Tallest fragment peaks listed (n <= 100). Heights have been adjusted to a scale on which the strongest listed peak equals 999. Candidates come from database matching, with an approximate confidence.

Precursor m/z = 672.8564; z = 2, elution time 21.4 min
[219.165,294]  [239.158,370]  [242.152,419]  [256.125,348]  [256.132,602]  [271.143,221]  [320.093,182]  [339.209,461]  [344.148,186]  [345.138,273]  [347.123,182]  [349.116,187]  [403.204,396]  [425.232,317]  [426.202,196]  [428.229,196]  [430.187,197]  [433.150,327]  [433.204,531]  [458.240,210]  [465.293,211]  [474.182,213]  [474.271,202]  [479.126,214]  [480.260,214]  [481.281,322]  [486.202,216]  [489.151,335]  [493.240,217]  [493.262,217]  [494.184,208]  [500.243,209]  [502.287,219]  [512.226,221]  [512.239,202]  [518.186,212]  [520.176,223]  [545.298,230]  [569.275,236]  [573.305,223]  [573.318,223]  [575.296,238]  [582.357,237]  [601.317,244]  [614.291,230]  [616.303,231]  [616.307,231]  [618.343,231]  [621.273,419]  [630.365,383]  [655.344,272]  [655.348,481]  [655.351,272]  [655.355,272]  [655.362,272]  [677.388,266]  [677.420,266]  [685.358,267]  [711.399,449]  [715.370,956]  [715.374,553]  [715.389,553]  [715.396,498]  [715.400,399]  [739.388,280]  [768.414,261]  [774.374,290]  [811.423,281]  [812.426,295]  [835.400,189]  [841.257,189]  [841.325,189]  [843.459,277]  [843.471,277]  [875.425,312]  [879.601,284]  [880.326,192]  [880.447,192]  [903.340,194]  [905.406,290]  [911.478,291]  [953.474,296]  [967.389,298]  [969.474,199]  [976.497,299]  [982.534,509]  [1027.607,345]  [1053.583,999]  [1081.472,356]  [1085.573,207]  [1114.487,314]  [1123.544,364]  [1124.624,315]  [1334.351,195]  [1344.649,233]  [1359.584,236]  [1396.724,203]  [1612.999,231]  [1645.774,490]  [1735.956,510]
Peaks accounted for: y10 843.459; b3 256.132; b4 403.204; b6 573.305; b8 715.374; b9 812.426; b11 982.534; b12 1053.583; b13 1124.624
Candidates, best first:
1. PSAFVAAAPVAAATT, probability 90%
Mass error: -7.6 ppm | Share of listed intensity explained: 14% | Bonds covered: 9 of 14 | From protein: Large ribosomal subunit protein uL10 (RPLP0, P05388) | Location: 272-286 | Species: Homo sapiens | Residues whose order the peaks leave open: P1-A3, V10-A11

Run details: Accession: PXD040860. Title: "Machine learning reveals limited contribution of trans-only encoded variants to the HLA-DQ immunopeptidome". The sample derives from Homo sapiens. Conditions of this sample: run type: fraction series; strain: IHW09090; material: HLA-homozygous B lymphoblastoid cells; medium: RPMI with 15% fetal bovine serum and sodium pyruvate; extract: HLA-DQ-bound peptides (SPVL3 antibody affinity eluate); fraction: RP-HPLC fraction 20. No protease was added before measurement. The mass spectrometer used for acquisition was TripleTOF 5600.